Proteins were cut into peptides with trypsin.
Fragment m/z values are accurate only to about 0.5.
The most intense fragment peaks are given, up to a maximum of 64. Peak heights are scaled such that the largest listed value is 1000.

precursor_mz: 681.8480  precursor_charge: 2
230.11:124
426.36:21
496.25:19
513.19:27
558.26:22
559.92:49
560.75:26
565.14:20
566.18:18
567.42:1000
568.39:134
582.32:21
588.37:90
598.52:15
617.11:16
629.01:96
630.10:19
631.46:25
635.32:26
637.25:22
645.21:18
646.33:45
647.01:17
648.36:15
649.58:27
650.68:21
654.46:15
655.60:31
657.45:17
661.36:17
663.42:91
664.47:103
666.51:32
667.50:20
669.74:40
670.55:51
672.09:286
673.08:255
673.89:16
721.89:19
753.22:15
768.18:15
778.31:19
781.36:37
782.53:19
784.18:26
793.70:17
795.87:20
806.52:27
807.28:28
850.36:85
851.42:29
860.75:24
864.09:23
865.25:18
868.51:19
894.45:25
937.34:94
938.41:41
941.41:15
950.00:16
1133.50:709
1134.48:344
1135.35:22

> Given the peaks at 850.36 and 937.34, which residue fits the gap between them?
The spacing comes out at 86.98. That corresponds to serine (S), residue mass 87.03.

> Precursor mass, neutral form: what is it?
The calculation (m/z − 1.00728) × 2 returns 1361.681 Da.

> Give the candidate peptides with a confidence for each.
TQPVSPSAVDFSK (prob. 99%)

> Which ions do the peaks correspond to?
567.42 [y11(2+)], 1133.50 [y11], 1134.48 [y11 iso1], 230.11 [b2], 937.34 [y9], 850.36 [y8], 938.41 [y9 iso1], 851.42 [y8 iso1], 513.19 [b5], 631.46 [y12(2+)], 582.32 [a6]